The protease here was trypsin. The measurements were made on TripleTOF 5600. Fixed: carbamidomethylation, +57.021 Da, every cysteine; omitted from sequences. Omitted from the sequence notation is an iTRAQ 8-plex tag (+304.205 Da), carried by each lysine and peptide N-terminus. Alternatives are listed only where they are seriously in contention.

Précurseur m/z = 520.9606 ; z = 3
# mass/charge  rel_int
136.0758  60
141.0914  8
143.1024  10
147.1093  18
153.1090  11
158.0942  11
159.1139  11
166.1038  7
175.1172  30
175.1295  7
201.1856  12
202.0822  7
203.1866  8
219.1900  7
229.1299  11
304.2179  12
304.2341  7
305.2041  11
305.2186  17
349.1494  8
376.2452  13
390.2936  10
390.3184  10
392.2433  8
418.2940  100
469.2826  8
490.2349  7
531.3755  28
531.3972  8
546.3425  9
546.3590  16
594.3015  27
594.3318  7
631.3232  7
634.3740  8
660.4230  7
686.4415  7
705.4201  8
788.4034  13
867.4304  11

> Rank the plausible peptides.
LLYSSVSNFAR (confidence 0.99)

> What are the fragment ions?
b1	418.2940
immonium Y	136.0758
y1	175.1172
b2	531.3755
y5	594.3015
y1-17	158.0942
y8	867.4304
y2-17	229.1299
a1	390.2936
internal SNF	349.1494
internal SN	202.0822
y4-17	490.2349